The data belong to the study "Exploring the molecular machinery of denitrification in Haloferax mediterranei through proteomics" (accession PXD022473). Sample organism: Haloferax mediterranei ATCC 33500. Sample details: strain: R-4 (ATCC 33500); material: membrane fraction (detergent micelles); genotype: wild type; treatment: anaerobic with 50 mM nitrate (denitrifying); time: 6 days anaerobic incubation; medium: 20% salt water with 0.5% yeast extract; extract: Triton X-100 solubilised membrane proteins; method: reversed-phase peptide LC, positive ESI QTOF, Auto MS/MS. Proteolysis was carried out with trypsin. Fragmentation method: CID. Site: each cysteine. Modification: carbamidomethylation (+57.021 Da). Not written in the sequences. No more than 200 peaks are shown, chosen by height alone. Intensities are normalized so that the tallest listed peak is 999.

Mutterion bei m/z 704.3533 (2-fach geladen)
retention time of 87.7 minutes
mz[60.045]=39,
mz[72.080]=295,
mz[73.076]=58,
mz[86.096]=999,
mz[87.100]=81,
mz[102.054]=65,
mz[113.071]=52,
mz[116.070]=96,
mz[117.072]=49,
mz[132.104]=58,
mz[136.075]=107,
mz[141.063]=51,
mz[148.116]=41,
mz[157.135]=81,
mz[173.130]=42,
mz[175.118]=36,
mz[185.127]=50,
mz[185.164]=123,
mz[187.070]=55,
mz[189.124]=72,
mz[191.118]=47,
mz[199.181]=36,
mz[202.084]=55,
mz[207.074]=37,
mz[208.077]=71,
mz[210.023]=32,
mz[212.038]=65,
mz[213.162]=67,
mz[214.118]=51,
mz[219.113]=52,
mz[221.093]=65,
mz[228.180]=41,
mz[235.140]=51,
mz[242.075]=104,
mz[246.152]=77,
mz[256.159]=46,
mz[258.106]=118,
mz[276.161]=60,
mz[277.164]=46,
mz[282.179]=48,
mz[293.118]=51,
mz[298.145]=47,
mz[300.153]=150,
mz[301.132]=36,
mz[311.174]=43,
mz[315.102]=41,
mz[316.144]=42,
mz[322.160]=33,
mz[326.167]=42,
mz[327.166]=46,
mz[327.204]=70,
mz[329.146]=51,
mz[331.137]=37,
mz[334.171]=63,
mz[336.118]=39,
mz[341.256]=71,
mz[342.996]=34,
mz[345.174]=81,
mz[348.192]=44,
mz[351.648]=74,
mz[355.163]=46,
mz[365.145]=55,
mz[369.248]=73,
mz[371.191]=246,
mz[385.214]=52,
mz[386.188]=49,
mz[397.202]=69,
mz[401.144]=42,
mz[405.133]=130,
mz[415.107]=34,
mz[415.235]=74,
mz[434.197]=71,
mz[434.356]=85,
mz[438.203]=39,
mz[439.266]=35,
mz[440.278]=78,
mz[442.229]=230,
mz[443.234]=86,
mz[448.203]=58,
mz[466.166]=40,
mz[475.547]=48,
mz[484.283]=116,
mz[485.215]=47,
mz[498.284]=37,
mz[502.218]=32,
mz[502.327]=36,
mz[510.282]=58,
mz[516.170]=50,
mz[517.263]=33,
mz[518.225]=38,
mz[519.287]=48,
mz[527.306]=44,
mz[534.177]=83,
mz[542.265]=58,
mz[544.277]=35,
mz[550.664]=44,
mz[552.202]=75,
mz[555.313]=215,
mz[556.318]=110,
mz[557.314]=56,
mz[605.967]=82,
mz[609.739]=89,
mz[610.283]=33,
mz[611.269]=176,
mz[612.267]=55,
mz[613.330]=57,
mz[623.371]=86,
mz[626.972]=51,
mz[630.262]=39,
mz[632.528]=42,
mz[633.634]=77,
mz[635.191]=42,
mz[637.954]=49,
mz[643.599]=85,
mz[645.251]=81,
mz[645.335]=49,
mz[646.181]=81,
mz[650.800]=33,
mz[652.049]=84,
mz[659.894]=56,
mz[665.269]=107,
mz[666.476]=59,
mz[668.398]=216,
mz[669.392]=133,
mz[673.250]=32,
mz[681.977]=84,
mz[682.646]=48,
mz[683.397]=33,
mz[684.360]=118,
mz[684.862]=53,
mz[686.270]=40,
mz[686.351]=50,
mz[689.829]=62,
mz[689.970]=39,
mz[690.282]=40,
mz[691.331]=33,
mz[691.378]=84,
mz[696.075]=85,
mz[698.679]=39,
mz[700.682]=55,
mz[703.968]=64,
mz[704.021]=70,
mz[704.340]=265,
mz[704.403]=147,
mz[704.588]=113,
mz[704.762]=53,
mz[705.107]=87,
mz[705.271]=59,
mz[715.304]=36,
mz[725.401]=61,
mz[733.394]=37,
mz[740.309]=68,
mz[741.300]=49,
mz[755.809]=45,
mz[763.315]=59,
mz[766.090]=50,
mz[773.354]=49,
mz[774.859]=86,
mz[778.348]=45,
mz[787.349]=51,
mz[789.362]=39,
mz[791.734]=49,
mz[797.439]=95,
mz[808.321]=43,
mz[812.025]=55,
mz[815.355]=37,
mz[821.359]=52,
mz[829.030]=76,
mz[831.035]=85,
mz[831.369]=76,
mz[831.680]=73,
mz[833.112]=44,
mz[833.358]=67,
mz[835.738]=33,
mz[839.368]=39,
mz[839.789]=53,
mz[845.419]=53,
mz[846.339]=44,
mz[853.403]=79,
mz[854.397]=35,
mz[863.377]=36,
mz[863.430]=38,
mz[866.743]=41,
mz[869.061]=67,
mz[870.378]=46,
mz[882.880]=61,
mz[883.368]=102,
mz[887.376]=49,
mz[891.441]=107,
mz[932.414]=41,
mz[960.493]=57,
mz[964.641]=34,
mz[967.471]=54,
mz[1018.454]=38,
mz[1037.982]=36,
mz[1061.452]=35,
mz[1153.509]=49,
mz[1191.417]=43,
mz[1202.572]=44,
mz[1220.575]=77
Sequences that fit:
* ALDAALLEYGDSLG, firm, 99%
Mods: none
Monoisotopic mass: 1406.6929 Da
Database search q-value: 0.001
Peak annotations:
189.12	y2
448.20	y5
611.27	y6
740.31	y7
853.40	y8
185.13	b2
300.15	b3
371.19	b4
442.23	b5
555.31	b6
668.40	b7
797.44	b8
960.49	b9
157.14	a2
258.11	int. DAA
336.12	int. YGD
369.25	int. AALL
60.05	imm S
86.10	imm L/I
102.05	imm E
136.08	imm Y
87.10	imm L/I isotope
443.23	b5 isotope
556.32	b6 isotope
612.27	y6 isotope